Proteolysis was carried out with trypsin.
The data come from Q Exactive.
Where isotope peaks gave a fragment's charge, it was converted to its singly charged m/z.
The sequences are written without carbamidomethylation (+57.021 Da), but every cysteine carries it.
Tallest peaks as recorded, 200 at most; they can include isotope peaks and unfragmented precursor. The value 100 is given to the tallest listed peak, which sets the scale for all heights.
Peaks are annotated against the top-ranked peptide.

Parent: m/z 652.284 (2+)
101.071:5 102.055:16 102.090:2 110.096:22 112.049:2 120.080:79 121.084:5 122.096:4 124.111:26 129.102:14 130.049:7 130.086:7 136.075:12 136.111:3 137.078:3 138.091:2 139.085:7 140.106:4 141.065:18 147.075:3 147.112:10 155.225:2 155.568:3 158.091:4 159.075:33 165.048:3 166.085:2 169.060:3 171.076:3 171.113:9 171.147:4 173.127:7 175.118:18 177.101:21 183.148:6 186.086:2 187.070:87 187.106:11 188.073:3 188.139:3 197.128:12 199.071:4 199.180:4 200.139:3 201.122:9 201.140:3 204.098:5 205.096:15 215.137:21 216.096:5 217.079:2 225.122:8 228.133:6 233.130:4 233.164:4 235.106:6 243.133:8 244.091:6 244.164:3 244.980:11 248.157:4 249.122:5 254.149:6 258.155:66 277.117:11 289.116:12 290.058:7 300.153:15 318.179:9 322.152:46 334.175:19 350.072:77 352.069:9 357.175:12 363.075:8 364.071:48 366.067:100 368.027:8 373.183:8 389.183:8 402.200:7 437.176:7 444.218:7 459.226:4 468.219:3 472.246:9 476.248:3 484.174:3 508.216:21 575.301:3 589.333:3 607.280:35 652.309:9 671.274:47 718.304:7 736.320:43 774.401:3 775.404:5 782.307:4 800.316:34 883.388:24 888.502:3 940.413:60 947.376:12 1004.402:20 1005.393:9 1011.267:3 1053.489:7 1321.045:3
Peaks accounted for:
102.06: immonium E
120.08: immonium F
121.08: immonium F isotope
136.08: immonium Y
137.08: immonium Y isotope
158.09: y1-17
159.08: a2
169.06: b2-18
175.12: y1
187.07: b2
188.07: b2 isotope
258.16: y2-64
300.15: b3
318.18: int. LGF
322.15: y2
357.18: b4
373.18: y3-64
437.18: y3
444.22: y4-64
508.22: y4
607.28: y5-64
671.27: y5
736.32: y6-64
782.31: y6-18
800.32: y6
883.39: y7-64
940.41: y8-64
947.38: y7
1004.40: y8
1053.49: y9-64
Putative peptide: GELGFEYADM(ox)R
Confidence: 99%
Not ruled out: n/a
Modified residues: oxidation on M10
Share of listed intensity explained: 50%
Backbone bonds with an ion: 9 of 10
Measured neutral mass: 1302.553 Da
Order not shown by the fragments: G1-E2